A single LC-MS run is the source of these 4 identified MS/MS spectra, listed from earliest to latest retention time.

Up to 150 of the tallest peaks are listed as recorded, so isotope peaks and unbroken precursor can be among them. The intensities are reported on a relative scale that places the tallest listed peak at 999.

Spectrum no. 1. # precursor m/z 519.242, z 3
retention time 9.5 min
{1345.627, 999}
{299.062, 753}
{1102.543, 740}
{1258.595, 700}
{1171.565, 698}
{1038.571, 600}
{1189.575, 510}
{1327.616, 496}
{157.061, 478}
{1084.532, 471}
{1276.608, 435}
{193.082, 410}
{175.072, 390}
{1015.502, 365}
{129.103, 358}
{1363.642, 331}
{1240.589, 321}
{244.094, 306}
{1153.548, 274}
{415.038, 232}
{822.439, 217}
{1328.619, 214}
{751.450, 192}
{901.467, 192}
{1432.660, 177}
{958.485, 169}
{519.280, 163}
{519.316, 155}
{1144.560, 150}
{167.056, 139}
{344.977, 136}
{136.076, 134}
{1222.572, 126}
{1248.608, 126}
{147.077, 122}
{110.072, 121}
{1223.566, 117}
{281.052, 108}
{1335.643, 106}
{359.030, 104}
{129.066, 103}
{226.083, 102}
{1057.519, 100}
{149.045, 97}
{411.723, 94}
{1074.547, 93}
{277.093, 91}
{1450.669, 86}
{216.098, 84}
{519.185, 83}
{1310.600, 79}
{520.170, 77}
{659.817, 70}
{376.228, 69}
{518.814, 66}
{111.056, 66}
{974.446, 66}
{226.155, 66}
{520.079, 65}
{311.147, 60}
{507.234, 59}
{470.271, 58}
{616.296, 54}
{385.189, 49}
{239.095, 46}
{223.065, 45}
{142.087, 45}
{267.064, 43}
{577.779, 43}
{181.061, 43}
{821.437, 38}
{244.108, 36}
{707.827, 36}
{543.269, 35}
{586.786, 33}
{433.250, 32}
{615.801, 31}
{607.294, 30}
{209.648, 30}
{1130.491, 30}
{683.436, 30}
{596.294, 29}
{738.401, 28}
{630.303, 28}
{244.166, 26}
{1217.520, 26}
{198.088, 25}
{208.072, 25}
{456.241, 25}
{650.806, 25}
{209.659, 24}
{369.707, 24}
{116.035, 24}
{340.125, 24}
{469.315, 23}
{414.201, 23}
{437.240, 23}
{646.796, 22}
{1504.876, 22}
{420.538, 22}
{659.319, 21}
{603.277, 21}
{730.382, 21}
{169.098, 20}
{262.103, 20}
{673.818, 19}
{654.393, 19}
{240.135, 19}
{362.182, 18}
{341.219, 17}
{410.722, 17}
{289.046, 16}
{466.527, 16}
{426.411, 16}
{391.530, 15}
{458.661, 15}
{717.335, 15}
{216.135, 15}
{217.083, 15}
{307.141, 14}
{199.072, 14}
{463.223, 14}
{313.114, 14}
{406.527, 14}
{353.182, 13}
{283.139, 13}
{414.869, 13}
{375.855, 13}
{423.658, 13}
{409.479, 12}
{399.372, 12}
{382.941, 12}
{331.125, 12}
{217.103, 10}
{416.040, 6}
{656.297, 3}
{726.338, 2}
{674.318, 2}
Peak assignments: 193.082 (y2 +SS), 226.155 (b2 +KP), 738.401 (b7), 369.707 (b7^2), 901.467 (b8 +Y), 958.485 (b9 +G), 1015.502 (b10 +G), 1102.543 (b11 +S), 1189.575 (b12 +S), 1276.608 (b13 +S), 1363.642 (b14 +S), 1450.669 (b15 +S), 175.072 (y2-H2O), 262.103 (y3-H2O), 1084.532 (b11-H2O), 1171.565 (b12-H2O), 1258.595 (b13-H2O), 1345.627 (b14-H2O), 1432.660 (b15-H2O), 1074.547 (a11), 1248.608 (a13), 1335.643 (a14), 136.076 (Y immonium)
Candidate peptides:
* KPRNQGGYGGSSSSSS, confident, 99%
Modifications: none; Chemical formula: C61H98N22O26; Theoretical neutral mass: 1554.7023 Da

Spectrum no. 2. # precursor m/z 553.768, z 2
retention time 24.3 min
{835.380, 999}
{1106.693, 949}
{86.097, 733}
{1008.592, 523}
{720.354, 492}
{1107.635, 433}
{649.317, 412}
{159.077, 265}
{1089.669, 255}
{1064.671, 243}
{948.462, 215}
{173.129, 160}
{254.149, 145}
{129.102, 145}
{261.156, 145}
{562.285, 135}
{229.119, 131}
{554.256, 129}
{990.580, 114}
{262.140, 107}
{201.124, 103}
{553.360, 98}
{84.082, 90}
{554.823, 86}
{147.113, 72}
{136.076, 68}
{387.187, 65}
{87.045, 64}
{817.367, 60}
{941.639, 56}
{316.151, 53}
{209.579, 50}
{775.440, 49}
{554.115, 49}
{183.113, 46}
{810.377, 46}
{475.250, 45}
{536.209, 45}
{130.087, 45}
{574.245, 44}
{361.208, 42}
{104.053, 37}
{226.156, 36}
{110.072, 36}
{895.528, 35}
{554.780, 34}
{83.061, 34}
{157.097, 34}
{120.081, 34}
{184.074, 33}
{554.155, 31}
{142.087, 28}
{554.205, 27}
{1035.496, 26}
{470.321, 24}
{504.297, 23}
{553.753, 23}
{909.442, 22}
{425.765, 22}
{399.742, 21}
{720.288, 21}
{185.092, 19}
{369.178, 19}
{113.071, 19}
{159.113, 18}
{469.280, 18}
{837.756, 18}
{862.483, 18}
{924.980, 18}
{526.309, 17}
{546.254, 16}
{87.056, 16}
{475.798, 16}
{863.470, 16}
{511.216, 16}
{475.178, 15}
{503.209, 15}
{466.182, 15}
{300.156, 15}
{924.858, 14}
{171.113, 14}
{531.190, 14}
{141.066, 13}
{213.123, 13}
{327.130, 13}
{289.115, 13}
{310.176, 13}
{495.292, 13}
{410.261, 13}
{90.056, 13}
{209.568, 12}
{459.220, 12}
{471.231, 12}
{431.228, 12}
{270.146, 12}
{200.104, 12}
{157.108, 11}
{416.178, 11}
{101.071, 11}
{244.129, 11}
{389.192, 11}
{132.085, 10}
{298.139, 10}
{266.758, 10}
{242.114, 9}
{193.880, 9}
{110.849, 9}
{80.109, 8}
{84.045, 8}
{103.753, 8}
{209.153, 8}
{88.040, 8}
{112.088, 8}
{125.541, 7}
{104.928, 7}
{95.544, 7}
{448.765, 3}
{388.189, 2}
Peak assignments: 147.113 (y1 +K), 262.140 (y2 +D), 361.208 (y3 +V), 475.250 (y4 +N), 562.285 (y5 +S), 649.317 (y6 +S), 720.354 (y7 +A), 835.380 (y8 +D), 948.462 (y9 +L), 1035.496 (y10 +S), 159.077 (b2 +AS), 387.187 (b4 +LD), 129.102 (y1-H2O), 130.087 (y1-NH3), 244.129 (y2-H2O), 817.367 (y8-H2O), 141.066 (b2-H2O), 254.149 (b3-H2O), 369.178 (b4-H2O), 173.129 (internal SL-CO), 183.113 (internal SL-H2O), 201.124 (internal SL), 229.119 (internal LD), 289.115 (internal SSN), 298.139 (internal SLD-H2O), 300.156 (internal LDA), 316.151 (internal SLD), 416.178 (internal SNVD), 84.082 (K-NH3 immonium), 86.097 (L/I immonium), 87.056 (N immonium), 88.040 (D immonium), 388.189 (b4 iso1)
Candidate peptides:
* ASLDASSNVDK, confident, 99%
Modifications: none; Chemical formula: C44H75N13O20; Theoretical neutral mass: 1105.5251 Da; Source protein: Nuclear factor interleukin-3-regulated protein (NFIL3, Q16649)

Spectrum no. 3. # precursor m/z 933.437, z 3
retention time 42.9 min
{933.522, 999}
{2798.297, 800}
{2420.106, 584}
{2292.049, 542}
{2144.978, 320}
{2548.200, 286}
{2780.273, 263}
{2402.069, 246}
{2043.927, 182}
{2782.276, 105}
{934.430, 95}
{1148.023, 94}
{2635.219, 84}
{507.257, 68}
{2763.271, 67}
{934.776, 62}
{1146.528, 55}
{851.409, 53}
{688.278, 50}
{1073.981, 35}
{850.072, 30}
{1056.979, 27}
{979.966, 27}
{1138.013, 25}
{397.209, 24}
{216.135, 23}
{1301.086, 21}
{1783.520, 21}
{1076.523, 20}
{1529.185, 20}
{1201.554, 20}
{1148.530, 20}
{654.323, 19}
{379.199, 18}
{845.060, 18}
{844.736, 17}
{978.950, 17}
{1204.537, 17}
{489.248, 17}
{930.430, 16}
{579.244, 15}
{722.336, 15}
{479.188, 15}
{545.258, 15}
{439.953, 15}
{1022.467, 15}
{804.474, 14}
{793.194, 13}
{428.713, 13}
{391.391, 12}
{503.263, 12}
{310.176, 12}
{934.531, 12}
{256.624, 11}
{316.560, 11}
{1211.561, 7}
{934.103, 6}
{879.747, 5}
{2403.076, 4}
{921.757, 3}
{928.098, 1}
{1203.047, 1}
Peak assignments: 310.176 (y2 +YK), 397.209 (y3 +S), 1076.523 (y9), 978.950 (y17^2), 2043.927 (y18 +S), 1022.467 (y18^2), 2144.978 (y19 +T), 2292.049 (y20 +F), 1146.528 (y20^2), 2420.106 (y21 +Q), 2548.200 (y22 +K), 850.072 (y22^3), 2635.219 (y23 +S), 379.199 (b3 +YSK), 507.257 (b4 +Q), 654.323 (b5 +F), 2402.069 (b21), 1201.554 (b21^2), 1138.013 (y20-NH3^2), 489.248 (b4-H2O), 2798.297 (parent), 216.135 (internal SK), 2403.076 (b21 iso1)
Candidate peptides:
* YSKQFTSSTSYNRGDSTFESKSYK, fairly confident, 90%
Modifications: none; Chemical formula: C122H180N32O44; Theoretical neutral mass: 2797.2831 Da; Source protein: Fibrinogen alpha chain (FGA, P02671)

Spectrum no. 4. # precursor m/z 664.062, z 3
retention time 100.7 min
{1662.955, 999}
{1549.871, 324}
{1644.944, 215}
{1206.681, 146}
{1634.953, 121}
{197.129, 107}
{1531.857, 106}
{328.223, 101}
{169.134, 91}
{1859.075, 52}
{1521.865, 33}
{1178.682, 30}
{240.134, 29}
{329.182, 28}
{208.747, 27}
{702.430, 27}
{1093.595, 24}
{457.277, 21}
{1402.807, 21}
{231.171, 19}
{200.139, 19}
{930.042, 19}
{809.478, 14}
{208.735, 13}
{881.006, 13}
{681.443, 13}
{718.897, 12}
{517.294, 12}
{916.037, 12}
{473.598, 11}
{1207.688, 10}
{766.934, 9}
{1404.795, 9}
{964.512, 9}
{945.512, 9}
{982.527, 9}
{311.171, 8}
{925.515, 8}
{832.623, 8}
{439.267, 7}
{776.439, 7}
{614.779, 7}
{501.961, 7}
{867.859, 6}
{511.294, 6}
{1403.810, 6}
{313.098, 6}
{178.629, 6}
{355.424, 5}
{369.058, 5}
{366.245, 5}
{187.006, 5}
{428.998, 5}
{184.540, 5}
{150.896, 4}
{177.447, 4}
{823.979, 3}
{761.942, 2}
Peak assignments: 231.171 (y2 +VL), 328.223 (y3 +P), 329.182 (b3 +EKA), 457.277 (b4 +K), 982.527 (b9), 718.897 (b13^2), 1549.871 (b14 +L), 1662.955 (b15 +L), 1859.075 (b17 +PV), 930.042 (b17^2), 240.134 (b2-H2O), 311.171 (b3-H2O), 439.267 (b4-H2O), 964.512 (b9-H2O), 1531.857 (b14-H2O), 1644.944 (b15-H2O), 1634.953 (a15), 169.134 (internal PV-CO), 197.129 (internal PV), 200.139 (internal KA)
Candidate peptides:
* EKAKPALEDLRQGLLPVL, fairly confident, 90%
Modifications: none; Chemical formula: C90H156N24O26; Theoretical neutral mass: 1989.1623 Da; Source protein: Apolipoprotein A-I (APOA1, P02647)

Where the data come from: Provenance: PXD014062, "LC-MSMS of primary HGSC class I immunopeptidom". The sample under study is from Homo sapiens. Note that the peptides were measured with no protease digestion. The data come from Q Exactive HF.